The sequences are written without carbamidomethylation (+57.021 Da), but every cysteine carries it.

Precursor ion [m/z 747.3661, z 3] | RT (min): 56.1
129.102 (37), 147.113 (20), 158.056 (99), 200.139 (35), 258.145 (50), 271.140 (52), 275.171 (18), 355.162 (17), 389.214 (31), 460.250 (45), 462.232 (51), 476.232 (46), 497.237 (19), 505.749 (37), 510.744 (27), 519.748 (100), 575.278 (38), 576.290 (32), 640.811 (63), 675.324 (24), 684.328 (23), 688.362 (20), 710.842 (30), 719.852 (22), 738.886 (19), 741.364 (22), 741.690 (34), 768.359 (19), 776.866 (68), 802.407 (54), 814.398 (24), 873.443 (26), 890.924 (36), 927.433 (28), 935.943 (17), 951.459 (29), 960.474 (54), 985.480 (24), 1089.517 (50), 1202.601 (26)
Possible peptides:
  (+43.01)-NIVQRCHSLESANIDANQK (very likely)
Modified residues: carbamylation on the N-terminus
Chemical formula: C90H150N32O33S
Precursor mass error: +0.0 ppm
Explained intensity: 88%
Source protein: Kinesin-like protein (LOC113504608, A0A7E5WR31)
Neutral mass: 2239.076 Da
Explained peaks: y1 = 147.11, y2 = 275.17, y3 = 389.21, y4 = 460.25, y5 = 575.28, y6 = 688.36, y7 = 802.41, y8 = 873.44, y9 = 960.47, y10 = 1089.52, y11 = 1202.60, y16^2 = 935.94, y17^2 = 985.48, b1 = 158.06, b2 = 271.14, b6 = 814.40, b7 = 951.46, b7^2 = 476.23, b8^2 = 519.75, b9^2 = 576.29, b10^2 = 640.81, b11^2 = 684.33, b12^2 = 719.85, b13^2 = 776.87, b15^2 = 890.92, y1-H2O = 129.10, y2-NH3 = 258.15, y16-NH3^2 = 927.43, b8-H2O^2 = 510.74, b11-H2O^2 = 675.32, b12-H2O^2 = 710.84, b13-NH3^2 = 768.36, p-H2O^3 = 741.36, p-NH3^3 = 741.69

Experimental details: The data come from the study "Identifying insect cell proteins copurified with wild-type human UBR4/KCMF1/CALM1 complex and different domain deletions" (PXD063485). The sample under study is from Trichoplusia ni. Experimental condition: strain: High Five cells; material: purified recombinant human UBR4/KCMF1/CALM1 complex with copurified insect proteins; extract: HisTrap affinity and size-exclusion purification. The digestion used trypsin. Acquisition: HCD on Orbitrap Exploris 480.